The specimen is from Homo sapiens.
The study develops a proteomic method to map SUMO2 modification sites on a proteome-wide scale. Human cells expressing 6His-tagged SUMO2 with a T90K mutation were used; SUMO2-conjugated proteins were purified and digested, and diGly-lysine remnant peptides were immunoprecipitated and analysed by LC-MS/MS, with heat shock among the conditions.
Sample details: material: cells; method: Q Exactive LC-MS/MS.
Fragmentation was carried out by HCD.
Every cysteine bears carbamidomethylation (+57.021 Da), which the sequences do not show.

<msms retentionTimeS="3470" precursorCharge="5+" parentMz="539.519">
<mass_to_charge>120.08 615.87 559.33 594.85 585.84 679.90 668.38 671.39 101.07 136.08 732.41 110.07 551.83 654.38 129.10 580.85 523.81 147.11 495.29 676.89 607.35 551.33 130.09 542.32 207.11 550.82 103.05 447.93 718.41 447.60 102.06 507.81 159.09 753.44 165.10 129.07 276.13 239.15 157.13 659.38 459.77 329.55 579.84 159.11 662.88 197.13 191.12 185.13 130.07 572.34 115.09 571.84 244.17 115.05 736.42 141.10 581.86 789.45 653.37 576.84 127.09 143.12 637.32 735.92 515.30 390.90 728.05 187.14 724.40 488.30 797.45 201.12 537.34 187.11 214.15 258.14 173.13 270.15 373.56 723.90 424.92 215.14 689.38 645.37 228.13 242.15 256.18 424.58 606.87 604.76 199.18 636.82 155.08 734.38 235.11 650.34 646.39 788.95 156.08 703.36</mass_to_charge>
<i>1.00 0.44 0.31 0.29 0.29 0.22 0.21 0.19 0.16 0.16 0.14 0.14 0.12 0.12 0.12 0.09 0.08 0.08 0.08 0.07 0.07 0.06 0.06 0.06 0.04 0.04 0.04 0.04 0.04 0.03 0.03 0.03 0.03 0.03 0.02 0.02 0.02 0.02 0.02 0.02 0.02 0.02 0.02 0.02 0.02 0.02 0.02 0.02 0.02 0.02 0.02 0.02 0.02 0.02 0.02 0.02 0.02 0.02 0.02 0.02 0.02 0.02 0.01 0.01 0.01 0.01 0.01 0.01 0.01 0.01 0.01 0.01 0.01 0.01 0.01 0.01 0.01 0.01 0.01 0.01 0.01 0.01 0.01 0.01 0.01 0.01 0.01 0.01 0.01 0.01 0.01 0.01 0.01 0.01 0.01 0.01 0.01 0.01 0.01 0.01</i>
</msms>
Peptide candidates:
1) VRKPRTIYSSFQLAALQRRFQK (90%)
Modified residues: none | Elemental formula: C122H201N39O30 | Monoisotopic mass: 2692.5402 Da | Measured neutral mass: 2692.559 Da
Identified fragments:
120.08	b2-NH3^2
615.87	y10^2
559.33	y9^2
594.85	b10^2
585.84	b10-H2O^2
679.90	y11^2
668.38	b11^2
671.39	y11-NH3^2
101.07	immonium Q
136.08	immonium Y
732.41	b12^2
129.10	y1-H2O
523.81	y8^2
147.11	y1
551.33	b9^2
130.09	y1-NH3
542.32	b9-H2O^2
207.11	int SF-CO
550.82	y9-NH3^2
507.81	b8^2
753.44	y12^2
276.13	int FQ
239.15	b2-NH3
157.13	int LA-CO
659.38	b11-H2O^2
197.13	int TI-H2O
185.13	int LA
789.45	b13^2 M+1
515.30	y8-NH3^2
187.14	int TI-CO
488.30	y7^2
214.15	int QL-CO
258.14	y2-NH3
215.14	int TI
242.15	int QL
256.18	b2
235.11	int SF
788.95	b13^2